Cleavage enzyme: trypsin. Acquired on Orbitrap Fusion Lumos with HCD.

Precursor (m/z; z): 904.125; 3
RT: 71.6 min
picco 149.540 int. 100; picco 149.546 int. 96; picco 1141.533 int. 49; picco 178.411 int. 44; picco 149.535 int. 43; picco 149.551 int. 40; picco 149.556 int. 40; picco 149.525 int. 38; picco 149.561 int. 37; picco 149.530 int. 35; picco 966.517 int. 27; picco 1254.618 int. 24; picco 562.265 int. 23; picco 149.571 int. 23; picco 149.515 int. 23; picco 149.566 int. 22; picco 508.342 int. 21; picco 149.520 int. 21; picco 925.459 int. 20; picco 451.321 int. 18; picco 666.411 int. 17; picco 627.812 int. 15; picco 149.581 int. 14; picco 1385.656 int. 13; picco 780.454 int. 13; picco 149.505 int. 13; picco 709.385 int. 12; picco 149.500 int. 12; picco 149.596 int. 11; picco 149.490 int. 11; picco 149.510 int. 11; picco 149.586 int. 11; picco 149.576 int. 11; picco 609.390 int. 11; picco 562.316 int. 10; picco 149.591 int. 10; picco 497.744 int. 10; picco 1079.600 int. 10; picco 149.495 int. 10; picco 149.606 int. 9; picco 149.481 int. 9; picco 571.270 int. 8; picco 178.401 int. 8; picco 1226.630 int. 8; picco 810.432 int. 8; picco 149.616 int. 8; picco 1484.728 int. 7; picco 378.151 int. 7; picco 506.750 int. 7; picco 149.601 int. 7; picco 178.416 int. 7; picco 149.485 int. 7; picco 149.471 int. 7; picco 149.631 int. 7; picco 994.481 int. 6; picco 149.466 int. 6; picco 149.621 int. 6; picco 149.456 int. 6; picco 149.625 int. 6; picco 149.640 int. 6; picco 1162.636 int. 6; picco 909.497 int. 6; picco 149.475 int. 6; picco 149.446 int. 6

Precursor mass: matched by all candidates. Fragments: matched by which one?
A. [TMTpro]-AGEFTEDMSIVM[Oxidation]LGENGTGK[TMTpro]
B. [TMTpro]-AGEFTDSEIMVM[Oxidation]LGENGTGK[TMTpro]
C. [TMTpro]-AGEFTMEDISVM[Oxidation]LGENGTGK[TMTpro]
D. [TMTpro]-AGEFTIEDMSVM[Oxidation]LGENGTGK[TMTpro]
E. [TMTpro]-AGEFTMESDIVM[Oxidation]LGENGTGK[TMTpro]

The answer is B. Matched b and y ions by option: 14 for A, 17 for B, 14 for C, 14 for D and 14 for E.

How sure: 99%
Explained peaks: 1141.53 -> b8; 966.52 -> y7; 1254.62 -> b9; 508.34 -> y2; 925.46 -> b6; 451.32 -> y1; 666.41 -> y4; 1385.66 -> b10; 780.45 -> y5; 709.39 -> b4; 609.39 -> y3; 562.32 -> b3; 1079.60 -> y8; 1226.63 -> y9; 810.43 -> b5; 1484.73 -> b11; 378.15 -> int(MVM[Oxidation]); 994.48 -> b7-H2O; 1162.64 -> y9-CH4SO; 909.50 -> y6